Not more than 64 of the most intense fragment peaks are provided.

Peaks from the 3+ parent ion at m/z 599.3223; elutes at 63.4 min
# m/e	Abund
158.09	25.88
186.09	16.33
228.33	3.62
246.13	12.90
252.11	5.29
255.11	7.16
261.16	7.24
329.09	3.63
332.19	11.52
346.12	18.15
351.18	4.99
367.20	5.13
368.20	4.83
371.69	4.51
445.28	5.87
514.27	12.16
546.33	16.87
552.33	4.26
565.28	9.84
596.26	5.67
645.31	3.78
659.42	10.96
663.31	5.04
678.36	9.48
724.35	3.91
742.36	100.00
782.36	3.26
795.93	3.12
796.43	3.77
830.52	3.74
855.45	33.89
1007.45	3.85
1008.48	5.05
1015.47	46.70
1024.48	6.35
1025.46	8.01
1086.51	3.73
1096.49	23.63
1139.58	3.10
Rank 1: NHVVDISDSGLITIAGGK
Reliability: 0.99
Theoretical neutral mass: 1794.9476 Da | Explained intensity: 20% | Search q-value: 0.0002 | Source protein: Glycerol-3-phosphate dehydrogenase, mitochondrial (Gpd2, Q64521) | Residues the ladder does not order: N1-H2, V4-D5, S7-G10, G16-K18
Fragment assignments: 252.11 is b2, 261.16 is y3, 332.19 is y4, 351.18 is b3, 445.28 is y5, 546.33 is y6, 565.28 is b5, 659.42 is y7, 678.36 is b6, 1007.45 is b10-NH3, 1024.48 is b10

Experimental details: Species of origin: Mus musculus. Sample conditions: material: platelet lysate; extract: HILIC glycopeptide enrichment of tryptic peptides. Proteins were digested with trypsin. Instrument used: Orbitrap Exploris 480. Fragmentation used: HCD.